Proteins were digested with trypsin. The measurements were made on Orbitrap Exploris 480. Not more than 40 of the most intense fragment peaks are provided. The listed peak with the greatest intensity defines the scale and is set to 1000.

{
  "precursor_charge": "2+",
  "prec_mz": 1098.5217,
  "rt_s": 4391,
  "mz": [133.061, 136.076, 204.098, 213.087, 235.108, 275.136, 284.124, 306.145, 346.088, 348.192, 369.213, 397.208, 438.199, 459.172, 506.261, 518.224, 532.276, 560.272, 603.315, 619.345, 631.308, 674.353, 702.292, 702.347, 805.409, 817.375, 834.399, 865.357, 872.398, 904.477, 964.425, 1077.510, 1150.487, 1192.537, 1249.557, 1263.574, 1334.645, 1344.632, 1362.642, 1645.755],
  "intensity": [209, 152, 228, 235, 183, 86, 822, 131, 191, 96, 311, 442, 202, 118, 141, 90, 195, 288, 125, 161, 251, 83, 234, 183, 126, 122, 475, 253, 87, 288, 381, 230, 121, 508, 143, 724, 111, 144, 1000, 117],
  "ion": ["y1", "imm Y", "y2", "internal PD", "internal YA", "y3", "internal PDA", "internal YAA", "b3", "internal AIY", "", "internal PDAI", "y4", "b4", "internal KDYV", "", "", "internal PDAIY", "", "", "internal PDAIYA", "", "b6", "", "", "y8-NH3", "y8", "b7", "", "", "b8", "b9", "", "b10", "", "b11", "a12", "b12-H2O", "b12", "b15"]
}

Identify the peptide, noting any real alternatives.
1. DDDIKDYVIDAVPDAIYAAN, 0.99

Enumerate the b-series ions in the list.
b3, b4, b6, b7, b8, b9, b10, b11, b12 and b15.

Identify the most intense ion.
The peak at m/z 1362.642 belongs to b12, i.e. the first 12 residues (DDDIKDYVIDAV), charge 1+.